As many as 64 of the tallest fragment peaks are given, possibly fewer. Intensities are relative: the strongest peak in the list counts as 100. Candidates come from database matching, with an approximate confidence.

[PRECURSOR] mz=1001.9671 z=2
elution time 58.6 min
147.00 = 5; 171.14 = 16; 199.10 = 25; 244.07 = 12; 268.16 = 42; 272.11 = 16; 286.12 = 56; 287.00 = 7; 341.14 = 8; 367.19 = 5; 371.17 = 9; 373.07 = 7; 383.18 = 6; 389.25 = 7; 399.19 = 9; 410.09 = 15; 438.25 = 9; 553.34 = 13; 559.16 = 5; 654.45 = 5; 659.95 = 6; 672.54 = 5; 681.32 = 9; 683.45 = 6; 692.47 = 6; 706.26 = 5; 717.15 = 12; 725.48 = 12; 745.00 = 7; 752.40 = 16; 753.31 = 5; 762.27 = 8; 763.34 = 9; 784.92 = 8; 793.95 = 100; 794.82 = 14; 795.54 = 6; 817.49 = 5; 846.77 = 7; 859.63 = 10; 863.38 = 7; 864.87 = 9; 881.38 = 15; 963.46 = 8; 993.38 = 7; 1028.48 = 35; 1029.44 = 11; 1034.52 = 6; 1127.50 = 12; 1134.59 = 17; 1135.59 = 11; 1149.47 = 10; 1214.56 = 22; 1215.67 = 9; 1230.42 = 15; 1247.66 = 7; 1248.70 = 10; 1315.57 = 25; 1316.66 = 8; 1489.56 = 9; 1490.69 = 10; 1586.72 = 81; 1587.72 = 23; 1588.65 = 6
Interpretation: unassigned

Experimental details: Protein digestion was performed with trypsin. Precursors were fragmented using HCD; instrument: Orbitrap Fusion. Fragments were measured at unit resolution, so match them within 0.5 m/z.